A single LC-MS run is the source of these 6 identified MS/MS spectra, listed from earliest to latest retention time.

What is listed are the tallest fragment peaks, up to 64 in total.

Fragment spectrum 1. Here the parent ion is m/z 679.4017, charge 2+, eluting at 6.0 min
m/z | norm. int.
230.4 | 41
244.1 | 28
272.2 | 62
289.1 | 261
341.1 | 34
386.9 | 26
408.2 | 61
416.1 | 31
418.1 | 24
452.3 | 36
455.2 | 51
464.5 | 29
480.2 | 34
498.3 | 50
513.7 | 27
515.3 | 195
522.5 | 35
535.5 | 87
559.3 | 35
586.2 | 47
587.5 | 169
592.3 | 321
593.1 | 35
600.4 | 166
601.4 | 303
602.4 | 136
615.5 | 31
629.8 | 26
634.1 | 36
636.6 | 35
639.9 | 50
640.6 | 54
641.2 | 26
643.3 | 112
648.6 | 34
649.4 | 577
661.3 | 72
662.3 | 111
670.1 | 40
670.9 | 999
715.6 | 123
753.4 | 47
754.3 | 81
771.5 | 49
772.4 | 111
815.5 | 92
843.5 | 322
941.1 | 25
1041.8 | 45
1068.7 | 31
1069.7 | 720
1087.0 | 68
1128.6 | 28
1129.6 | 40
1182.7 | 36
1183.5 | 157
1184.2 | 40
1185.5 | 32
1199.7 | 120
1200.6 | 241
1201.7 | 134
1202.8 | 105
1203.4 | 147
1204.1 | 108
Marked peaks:
289.1,y2
418.1,y3
515.3,y4
586.2,y5
643.3,y6
771.5,y7
587.5,b1
715.6,b2
772.4,b3
843.5,b4
1069.7,b6
535.5,b6²⁺
1183.5,b7
592.3,b7²⁺
272.2,y2-NH3
498.3,y4-NH3
753.4,y7-H2O
559.3,a1
815.5,a4
754.3,y7-NH3 or b3-H2O
Best match: (tmt)-K(tmt)QGAPENR
Reliability: high
Measured neutral mass: 1356.789 Da

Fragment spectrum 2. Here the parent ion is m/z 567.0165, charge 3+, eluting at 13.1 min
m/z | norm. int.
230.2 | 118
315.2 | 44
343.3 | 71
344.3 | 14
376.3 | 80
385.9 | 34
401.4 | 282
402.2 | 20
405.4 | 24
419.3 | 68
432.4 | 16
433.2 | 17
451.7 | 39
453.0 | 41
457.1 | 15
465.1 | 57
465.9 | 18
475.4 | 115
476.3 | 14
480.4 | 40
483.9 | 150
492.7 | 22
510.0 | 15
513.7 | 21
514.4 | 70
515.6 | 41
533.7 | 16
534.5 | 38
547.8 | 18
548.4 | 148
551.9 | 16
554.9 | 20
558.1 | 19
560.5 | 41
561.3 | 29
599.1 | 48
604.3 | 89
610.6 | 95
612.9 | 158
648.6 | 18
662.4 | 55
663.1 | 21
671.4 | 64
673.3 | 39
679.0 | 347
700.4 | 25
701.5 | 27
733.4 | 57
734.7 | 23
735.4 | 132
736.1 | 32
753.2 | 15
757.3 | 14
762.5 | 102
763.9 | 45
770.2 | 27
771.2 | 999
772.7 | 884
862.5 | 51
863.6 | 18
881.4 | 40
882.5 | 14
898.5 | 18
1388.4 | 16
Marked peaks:
376.3,y1
475.4,y2
604.3,y3
733.4,y4
862.5,y5
610.6,y6²⁺
679.0,y7²⁺
343.3,b1
480.4,b2
419.3,b3²⁺
483.9,b4²⁺
548.4,b5²⁺
612.9,b6²⁺
662.4,b7²⁺
401.4,y6-H2O³⁺
476.3,y2+i
863.6,y5+i
Best match: (tmt)-LHK(tmt)EEEVK(tmt)
Reliability: high
Measured neutral mass: 1698.028 Da

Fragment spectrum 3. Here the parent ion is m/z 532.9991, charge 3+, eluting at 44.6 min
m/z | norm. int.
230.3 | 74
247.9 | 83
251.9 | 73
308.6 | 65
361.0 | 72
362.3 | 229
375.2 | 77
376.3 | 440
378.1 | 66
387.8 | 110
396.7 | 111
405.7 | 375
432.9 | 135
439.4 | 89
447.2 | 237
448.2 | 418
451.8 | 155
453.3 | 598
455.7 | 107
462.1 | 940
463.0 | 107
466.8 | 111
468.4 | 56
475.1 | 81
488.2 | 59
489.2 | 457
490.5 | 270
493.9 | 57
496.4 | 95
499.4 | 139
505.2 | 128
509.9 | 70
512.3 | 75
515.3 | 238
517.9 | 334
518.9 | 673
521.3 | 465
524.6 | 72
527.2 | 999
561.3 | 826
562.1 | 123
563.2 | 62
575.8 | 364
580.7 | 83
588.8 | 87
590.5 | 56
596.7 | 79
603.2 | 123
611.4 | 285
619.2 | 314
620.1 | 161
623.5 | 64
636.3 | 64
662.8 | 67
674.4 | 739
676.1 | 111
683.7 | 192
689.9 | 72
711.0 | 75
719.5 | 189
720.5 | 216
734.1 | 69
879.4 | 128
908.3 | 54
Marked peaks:
376.3,y1
561.3,y3
674.4,y4
499.4,b3
636.3,b4
362.3,b5²⁺
405.7,b6²⁺
462.1,b7²⁺
518.9,b8²⁺
575.8,b9²⁺
611.4,b10²⁺
590.5,y9-H2O²⁺
396.7,b6-H2O²⁺
453.3,b7-H2O²⁺
509.9,b8-H2O²⁺
527.2,p-H2O³⁺
562.1,y3+i
Best match: (tmt)-LGVHSSILNAK(tmt)
Reliability: high
Measured neutral mass: 1595.975 Da

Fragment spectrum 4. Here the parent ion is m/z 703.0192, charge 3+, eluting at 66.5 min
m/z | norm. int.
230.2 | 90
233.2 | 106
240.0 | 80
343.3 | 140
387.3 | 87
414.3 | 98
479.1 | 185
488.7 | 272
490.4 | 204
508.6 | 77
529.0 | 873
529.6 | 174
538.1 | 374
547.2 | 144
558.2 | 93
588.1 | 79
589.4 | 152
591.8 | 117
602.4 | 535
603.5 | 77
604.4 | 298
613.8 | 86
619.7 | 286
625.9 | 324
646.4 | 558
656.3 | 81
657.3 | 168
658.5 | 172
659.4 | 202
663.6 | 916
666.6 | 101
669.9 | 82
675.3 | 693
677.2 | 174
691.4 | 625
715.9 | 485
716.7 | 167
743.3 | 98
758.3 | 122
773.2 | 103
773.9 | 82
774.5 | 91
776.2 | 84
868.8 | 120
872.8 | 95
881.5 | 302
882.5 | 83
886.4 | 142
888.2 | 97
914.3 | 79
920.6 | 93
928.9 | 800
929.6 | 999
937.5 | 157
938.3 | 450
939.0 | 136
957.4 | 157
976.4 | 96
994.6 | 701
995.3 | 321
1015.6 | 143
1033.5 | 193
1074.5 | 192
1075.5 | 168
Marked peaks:
233.2,y2
677.2,y6
776.2,y7
1033.5,y9
343.3,b1
414.3,b2
1074.5,b8
538.1,b8²⁺
602.4,b9²⁺
666.6,b10²⁺
715.9,b11²⁺
881.5,b14²⁺
938.3,b15²⁺
994.6,b16²⁺
508.6,y9-H2O²⁺
957.4,b7-H2O
529.0,b8-H2O²⁺
928.9,b15-H2O²⁺
Best match: (tmt)-LAC(cam)QADSVEQVDDTILT
Reliability: fairly high
Measured neutral mass: 2106.036 Da

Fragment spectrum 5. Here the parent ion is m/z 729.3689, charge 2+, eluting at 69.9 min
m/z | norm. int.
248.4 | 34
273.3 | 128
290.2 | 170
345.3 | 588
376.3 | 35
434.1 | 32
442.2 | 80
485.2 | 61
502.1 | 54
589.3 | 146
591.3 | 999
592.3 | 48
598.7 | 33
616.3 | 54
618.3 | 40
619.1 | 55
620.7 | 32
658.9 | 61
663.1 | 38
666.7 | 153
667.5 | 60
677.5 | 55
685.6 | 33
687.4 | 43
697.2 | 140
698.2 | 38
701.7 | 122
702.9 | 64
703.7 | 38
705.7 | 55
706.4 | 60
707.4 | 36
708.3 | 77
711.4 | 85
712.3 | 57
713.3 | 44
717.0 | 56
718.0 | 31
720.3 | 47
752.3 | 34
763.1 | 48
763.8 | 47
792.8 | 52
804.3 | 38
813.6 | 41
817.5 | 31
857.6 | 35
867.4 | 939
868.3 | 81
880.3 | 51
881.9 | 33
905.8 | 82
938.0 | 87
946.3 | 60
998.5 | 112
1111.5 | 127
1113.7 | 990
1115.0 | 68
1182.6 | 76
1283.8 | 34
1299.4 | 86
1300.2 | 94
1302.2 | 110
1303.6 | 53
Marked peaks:
591.3,y5
706.4,y6
1113.7,y9
345.3,b1
442.2,b2
589.3,b3
752.3,b4
867.4,b5
998.5,b6
1111.5,b7
1182.6,b8
592.3,y5+i
707.4,y6+i
868.3,b5+i
Best match: (tmt)-DPFYDMLATR
Reliability: high
Measured neutral mass: 1456.723 Da

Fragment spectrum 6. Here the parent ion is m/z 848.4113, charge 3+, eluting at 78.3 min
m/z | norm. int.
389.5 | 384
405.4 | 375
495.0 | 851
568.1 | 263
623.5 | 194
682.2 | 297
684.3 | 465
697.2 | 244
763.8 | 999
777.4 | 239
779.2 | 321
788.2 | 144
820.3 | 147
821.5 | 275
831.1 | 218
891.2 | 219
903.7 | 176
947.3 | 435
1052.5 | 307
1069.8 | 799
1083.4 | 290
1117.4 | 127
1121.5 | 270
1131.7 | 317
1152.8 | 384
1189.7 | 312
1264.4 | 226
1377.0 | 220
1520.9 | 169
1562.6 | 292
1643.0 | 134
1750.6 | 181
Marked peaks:
405.4,y3
697.2,y11²⁺
891.2,y14²⁺
763.8,b4
495.0,b6²⁺
821.5,b11²⁺
947.3,b13²⁺
Best match: (tmt)-IC(cam)FIPQYQFQSNHMDMVR
Reliability: fairly high
Measured neutral mass: 2542.212 Da

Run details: Species in the dataset: Homo sapiens and Mus musculus. Sample details: material: sorted blood reticulocytes; method: TMT multiplexed, SPS-MS3 with FAIMS; fraction: BPRP fraction 06. Protease for the digest: trypsin. Fragmentation = CID. The fragment scans are low resolution (about ±0.5 m/z).